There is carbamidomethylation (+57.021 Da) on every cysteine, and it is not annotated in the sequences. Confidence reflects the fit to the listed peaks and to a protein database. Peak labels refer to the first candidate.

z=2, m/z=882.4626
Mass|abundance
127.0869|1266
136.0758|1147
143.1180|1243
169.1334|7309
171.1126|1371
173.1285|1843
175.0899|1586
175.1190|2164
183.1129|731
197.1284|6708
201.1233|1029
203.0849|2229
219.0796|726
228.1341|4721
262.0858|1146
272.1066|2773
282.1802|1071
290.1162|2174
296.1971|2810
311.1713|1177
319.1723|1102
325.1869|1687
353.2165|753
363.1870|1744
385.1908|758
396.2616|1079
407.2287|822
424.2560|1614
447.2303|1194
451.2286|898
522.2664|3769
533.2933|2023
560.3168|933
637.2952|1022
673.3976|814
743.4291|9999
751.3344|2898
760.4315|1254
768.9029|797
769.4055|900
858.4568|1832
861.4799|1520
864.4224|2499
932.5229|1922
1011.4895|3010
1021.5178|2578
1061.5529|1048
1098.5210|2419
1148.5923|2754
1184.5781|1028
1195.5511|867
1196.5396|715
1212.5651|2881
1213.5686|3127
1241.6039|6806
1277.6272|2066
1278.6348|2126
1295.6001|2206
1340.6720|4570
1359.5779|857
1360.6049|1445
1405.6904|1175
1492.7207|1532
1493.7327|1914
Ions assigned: immonium Y = 136.0758 | b2 = 228.1341 | PVV internal = 296.1971 | NPV internal = 311.1713 | b3 = 325.1869 | PVVG internal = 353.2165 | y3 = 363.1870 | a4 = 396.2616 | b4-NH3 = 407.2287 | b4 = 424.2560 | y5 = 533.2933 | y7 = 743.4291 | y14²⁺ = 768.9029 | y14²⁺ isotope = 769.4055 | y8 = 858.4568 | y10 = 1184.5781 | y11 = 1241.6039 | y12 = 1340.6720
Plausible peptides:
#1 LNPVVGYYDPLGLSEK	firm, 99%
Modifications: none | Precursor mass error: -2.0 ppm | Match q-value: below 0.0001 | From protein: Uncharacterized protein (PANT1444_LOCUS3159, A0A6T7NWX1) | Organism: Phaeocystis antarctica | Neutral mass: 1762.911 Da | Order taken from the database: L1-N2, P10-L11, G12-L13, S14-K16

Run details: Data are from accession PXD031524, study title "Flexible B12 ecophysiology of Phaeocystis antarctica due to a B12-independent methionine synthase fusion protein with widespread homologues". The sample is from Phaeocystis antarctica. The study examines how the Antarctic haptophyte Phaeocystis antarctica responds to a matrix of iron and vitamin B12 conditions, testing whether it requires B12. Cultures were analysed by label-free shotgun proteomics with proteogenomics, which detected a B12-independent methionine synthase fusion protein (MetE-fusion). Proteolytic enzyme: trypsin. MS instrument: Q Exactive.